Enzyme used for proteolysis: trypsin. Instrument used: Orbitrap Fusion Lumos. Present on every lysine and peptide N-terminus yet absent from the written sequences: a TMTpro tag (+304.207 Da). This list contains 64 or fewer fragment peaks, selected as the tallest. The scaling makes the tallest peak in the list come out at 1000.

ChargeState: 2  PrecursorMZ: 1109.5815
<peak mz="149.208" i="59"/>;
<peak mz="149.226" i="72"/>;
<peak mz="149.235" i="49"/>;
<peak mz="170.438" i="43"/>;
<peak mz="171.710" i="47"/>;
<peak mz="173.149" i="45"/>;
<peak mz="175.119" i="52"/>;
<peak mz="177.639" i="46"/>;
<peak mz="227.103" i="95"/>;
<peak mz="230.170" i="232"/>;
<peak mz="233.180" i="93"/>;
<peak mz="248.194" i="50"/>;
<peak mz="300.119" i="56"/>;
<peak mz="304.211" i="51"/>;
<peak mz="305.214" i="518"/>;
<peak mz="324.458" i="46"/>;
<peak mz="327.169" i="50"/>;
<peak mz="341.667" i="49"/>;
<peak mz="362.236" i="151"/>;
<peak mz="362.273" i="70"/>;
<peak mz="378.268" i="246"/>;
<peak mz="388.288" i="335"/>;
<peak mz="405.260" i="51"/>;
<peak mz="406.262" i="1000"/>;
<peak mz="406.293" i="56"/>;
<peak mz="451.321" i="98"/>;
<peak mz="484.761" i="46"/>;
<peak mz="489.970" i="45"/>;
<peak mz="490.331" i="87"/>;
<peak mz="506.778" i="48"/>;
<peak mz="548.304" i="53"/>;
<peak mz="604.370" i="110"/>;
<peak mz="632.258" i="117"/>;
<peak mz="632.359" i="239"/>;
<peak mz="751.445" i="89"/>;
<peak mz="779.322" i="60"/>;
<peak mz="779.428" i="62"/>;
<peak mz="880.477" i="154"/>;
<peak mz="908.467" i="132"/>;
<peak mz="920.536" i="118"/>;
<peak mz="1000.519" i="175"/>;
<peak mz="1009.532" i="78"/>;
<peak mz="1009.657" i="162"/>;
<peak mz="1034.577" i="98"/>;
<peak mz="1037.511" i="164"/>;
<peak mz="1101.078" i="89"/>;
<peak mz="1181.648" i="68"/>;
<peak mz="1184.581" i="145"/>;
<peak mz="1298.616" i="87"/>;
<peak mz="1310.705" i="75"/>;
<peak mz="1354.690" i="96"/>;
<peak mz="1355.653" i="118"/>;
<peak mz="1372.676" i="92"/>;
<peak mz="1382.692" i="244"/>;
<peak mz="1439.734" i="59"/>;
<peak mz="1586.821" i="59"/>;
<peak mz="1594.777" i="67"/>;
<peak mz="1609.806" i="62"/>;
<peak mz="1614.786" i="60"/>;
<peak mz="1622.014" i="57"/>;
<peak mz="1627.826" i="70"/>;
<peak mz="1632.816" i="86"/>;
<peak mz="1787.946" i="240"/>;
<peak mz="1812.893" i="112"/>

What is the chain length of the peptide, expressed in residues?
14 amino acid residues.

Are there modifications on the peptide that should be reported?
None.

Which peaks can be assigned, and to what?
920.536 y6, 1034.577 y7, 1181.648 y8, 1310.705 y9, 1439.734 y10, 1586.821 y11, 1812.893 y13, 406.262 b1, 632.359 b3, 779.428 b4, 908.467 b5, 1037.511 b6, 1184.581 b7, 1298.616 b8, 1355.653 b9, 1787.946 b10, 1000.519 b12^2, 378.268 a1, 604.370 a3, 880.477 a5, 1101.078 parent-NH3^2, 227.103 int(PE), 300.119 int(PDS), 490.331 int(GK), 632.258 int(PEFEE), 751.445 int(FNGK), 779.322 int(PEFEEF), 305.214 cleaved tag

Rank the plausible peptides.
TPEFEEFNGKPDSL
ID confidence: confident
Lower-ranked matches: nothing close